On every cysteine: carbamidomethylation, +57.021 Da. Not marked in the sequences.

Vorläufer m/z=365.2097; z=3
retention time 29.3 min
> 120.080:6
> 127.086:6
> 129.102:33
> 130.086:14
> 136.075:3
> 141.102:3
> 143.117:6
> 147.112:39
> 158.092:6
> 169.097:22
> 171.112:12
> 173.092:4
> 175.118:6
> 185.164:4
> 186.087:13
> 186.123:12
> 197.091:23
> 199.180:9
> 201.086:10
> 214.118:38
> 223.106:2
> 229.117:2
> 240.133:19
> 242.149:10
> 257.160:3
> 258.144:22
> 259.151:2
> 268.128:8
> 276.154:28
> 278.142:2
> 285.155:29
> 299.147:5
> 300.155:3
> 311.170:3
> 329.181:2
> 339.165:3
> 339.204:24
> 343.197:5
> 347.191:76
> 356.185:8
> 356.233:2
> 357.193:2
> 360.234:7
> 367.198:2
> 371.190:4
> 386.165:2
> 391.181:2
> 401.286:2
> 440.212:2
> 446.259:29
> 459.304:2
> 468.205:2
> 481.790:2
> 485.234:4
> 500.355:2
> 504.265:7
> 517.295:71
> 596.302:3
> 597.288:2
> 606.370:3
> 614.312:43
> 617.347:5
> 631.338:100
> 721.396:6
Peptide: MKIDFVGKR
P(correct): 0.90
Other candidates: -
Modified residues: none; Share of listed intensity explained: 4%; Bonds covered: 6 of 8; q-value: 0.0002; Source protein: Protein-export membrane protein SecF (secF, H9UE73); Protein positions: 1-9; Protein's organism: Fervidobacterium pennivorans
Peak identities:
ion	m/z
y3	360.234
y1	175.118
y6	721.396
Imm-F	120.080
y1-NH3	158.092
y5	606.370
y4	459.304
y8++	481.790

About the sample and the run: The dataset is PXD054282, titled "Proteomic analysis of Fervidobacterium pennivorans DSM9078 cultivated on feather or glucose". Origin (species): Fervidobacterium pennivorans DSM 9078. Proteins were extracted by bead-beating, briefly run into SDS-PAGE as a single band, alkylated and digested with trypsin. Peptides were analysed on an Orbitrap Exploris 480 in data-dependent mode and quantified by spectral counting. Sample details: strain: DSM 9078; genome: CP003260. Protease for the digest: trypsin. These spectra were measured on Orbitrap Exploris 480.